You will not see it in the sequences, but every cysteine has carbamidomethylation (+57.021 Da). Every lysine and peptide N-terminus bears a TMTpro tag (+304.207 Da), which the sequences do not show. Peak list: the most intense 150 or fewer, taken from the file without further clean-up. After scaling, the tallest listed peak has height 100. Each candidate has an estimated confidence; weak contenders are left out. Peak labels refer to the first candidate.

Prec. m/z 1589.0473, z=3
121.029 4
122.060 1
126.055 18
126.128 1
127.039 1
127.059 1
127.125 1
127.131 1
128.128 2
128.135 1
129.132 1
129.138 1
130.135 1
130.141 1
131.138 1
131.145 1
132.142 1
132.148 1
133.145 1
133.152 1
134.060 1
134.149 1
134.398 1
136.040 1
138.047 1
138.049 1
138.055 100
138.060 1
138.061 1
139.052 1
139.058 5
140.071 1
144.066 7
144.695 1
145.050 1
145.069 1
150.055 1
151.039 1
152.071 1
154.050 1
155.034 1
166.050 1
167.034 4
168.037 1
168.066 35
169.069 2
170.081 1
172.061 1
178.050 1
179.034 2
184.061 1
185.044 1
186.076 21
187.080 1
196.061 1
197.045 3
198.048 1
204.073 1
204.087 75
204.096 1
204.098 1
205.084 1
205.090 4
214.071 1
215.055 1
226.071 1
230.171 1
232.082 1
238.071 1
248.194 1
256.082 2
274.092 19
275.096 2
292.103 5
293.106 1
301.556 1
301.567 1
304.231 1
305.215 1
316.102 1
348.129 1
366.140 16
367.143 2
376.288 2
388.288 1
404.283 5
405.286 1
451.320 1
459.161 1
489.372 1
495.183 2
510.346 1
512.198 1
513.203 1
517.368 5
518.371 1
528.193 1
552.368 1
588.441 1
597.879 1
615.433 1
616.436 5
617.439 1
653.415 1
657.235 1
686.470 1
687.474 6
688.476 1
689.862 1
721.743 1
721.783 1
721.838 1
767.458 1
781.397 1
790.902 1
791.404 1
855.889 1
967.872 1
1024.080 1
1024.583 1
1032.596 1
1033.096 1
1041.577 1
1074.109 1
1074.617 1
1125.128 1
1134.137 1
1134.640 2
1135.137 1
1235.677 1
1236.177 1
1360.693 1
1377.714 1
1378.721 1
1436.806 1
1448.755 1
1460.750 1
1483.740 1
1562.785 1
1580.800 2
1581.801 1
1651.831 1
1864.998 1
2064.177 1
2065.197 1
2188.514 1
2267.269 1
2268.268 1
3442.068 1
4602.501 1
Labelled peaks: nothing assigned
Ranking: no peptide assigned
Observed mass: 4764.120 Da

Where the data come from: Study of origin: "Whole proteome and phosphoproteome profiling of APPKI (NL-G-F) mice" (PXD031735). In terms of species, the sample is from Mus musculus. Sample details: material: brain. enzyme=trypsin. Peptides were fragmented with HCD and the spectra were recorded on Q Exactive HF.